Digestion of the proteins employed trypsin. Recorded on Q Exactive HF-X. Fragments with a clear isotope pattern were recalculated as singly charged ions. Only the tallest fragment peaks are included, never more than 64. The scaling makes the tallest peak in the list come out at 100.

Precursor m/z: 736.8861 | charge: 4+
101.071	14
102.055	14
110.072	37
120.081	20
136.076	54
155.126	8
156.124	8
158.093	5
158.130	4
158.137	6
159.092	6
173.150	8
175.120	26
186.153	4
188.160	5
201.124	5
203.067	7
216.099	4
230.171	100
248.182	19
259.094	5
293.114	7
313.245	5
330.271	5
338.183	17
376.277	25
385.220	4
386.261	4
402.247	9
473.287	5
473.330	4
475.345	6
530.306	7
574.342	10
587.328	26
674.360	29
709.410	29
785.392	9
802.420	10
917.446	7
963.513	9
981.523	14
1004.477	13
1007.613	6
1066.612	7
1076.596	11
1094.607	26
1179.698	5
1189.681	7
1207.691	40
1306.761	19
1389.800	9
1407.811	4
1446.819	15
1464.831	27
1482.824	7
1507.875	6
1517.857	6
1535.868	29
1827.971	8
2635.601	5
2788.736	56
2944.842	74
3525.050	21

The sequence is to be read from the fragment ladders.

The neutral mass of the precursor (m/z 736.8861, 4+) is 2943.515 Da.

From the C-terminus, the y series, with water plus one proton (19.018) as its origin:
y1 175.120: +156.102 = R
y? 402.247: +227.127 = a gap that could be A + R, or L/I + N, or Q + V
y? 473.287: +71.040 = A
y? 530.306: +57.019 = G
y? 587.328: +57.022 = G
y? 674.360: +87.032 = S
y? 802.420: +128.060 = Q
y? 917.446: +115.026 = D
y? 1004.477: +87.031 = S
End of the y ladder to MH+: 1940.05 = an open gap

b ladder (N-terminus first), start = proton (1.007):
b2 259.094: +258.087 = perhaps E + E
b? 981.523: +722.429 = an open gap
b? 1094.607: +113.084 = L/I
b? 1207.691: +113.084 = L/I
b? 1306.761: +99.070 = V
b? 1407.811: +101.050 = T
b? 1464.831: +57.020 = G
b? 1535.868: +71.037 = A
b? 1827.971: +292.103 = a gap that could be E + Y

b 1827.971 plus y 1004.477 differs from the neutral mass plus two protons by 113.08 = L/I

These singly charged ions give only part of the sequence: [gap 258.087][gap 722.429]LLVTGA[gap 292.103]LSDQSGGA[gap 227.127]R. Read L as L or I.

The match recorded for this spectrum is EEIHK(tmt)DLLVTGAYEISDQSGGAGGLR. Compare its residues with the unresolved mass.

EE accounts for the 258.087 gap (calc. 258.085).
IHK(tmt)D accounts for the 722.429 gap (calc. 722.428).
YE accounts for the 292.103 gap (calc. 292.106).
GGL accounts for the 227.127 gap (calc. 227.127).
Calculated mass 2943.514 Da; observed 2943.515 Da.

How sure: 0.99
Annotated peaks: 175.120: y1 | 402.247: y4 | 473.287: y5 | 530.306: y6 | 587.328: y7 | 674.360: y8 | 802.420: y9 | 917.446: y10 | 1004.477: y11 | 259.094: b2 | 981.523: b6 | 1094.607: b7 | 1207.691: b8 | 1306.761: b9 | 1407.811: b10 | 1464.831: b11 | 1535.868: b12 | 1827.971: b14 | 158.093: y1-NH3 | 385.220: y4-NH3 | 785.392: y9-NH3 | 963.513: b6-H2O | 1076.596: b7-H2O | 1189.681: b8-H2O | 1389.800: b10-H2O | 1446.819: b11-H2O | 1517.857: b12-H2O | 102.055: a1 | 1066.612: a7 | 1179.698: a8 | 1507.875: a12 | 201.124: internal VT | 203.067: internal SD | 216.099: internal QS | 293.114: internal YE | 101.071: immonium Q | 110.072: immonium H | 136.076: immonium Y | 230.171: whole tag